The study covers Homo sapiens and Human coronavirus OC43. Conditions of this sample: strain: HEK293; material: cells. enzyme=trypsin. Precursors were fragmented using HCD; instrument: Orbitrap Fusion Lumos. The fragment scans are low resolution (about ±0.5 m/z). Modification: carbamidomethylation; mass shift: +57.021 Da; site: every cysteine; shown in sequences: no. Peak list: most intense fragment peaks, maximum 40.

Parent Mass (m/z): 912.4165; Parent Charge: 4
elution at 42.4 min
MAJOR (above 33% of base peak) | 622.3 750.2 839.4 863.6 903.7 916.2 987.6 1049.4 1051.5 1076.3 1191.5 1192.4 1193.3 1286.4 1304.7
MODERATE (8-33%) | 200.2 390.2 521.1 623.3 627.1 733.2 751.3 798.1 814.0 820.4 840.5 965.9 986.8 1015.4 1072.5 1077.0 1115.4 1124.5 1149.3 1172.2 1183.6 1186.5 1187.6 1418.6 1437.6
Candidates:
#1 AVAAAHTFFVGNPEHM[Oxidation]EM[Oxidation]QQNLDYYQTMSGVK 90%
Mods: oxidation on M16 and oxidation on M18
Elemental formula: C159H236N42O51S3
Calculated monoisotopic mass: 3645.6327 Da
Cleavages seen: 12 of 31
Taxon: Homo sapiens
Stretches of unproven order: A1-F9, P13-H15, M16-M18, Q26-M28, S29-K32
Marked peaks: 1191.5 is y10+, 750.2 is y7+, 1192.4 is y10+ iso1, 622.3 is y6+ or b7+, 916.2 is b9+, 1076.3 is y9+, 1286.4 is b23++, 1304.7 is y11+, 1049.4 is y17++, 1115.4 is b20++ or b29+++, 986.8 is b18++, 390.2 is y4+, 1072.5 is b11+, 1015.4 is b10+, 1172.2 is b21++, 521.1 is y5+ or b6+, 1418.6 is y12+, 1186.5 is b12+